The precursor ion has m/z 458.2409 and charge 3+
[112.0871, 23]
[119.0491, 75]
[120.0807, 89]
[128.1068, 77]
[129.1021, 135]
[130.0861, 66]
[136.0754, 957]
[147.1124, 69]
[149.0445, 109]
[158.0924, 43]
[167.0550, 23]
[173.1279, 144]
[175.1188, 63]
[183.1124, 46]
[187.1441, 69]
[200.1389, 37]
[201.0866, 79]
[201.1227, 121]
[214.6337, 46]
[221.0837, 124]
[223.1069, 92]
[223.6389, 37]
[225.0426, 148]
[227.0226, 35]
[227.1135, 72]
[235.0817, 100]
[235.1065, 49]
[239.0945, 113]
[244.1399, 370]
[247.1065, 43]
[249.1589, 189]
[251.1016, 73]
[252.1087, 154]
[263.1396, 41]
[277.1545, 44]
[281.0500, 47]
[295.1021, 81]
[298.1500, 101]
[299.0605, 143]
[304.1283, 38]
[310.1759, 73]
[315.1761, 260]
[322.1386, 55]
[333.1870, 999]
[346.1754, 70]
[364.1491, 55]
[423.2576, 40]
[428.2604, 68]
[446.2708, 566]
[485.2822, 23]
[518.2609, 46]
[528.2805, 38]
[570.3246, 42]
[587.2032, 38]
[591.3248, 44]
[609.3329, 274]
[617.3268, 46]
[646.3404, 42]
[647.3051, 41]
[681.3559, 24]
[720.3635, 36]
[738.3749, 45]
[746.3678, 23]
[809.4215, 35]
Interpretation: VTISYAEYIASR (confidence 0.99)
PTMs: none
Molecular formula: C62H97N15O20
Calculated monoisotopic mass: 1371.7034 Da
Precursor mass error: -1.9 ppm
Explained intensity: 66%
Backbone bonds with an ion: 6 of 11
Source protein: AMMECR1-like protein (AMMECR1L, Q6DCA0)
Position in protein: 280-291
Species: Homo sapiens
Neutral mass: 1371.701 Da
Order taken from the database: V1-T2, I3-A6, A10-S11
Matched peaks:
- 112.0871: R-NH3 immonium
- 136.0754: Y immonium
- 158.0924: y1-NH3
- 173.1279: a2
- 175.1188: y1
- 183.1124: b2-H2O
- 201.0866: int(AE)
- 201.1227: b2
- 214.6337: y4-H2O 2+
- 223.1069: int(SY-CO)
- 223.6389: y4 2+
- 235.1065: int(YA)
- 244.1399: y2-H2O
- 249.1589: int(YI-CO)
- 251.1016: int(SY)
- 277.1545: int(YI)
- 304.1283: int(SYA-H2O)
- 315.1761: y3-H2O
- 322.1386: int(SYA)
- 333.1870: y3
- 364.1491: int(YAE)
- 428.2604: y4-H2O
- 446.2708: y4
- 591.3248: y5-H2O
- 609.3329: y5
- 617.3268: b6-H2O
- 720.3635: y6-H2O
- 738.3749: y6
- 746.3678: b7-H2O

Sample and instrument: The sample was obtained from Homo sapiens. Protein cleavage by trypsin. The fragmentation method was HCD.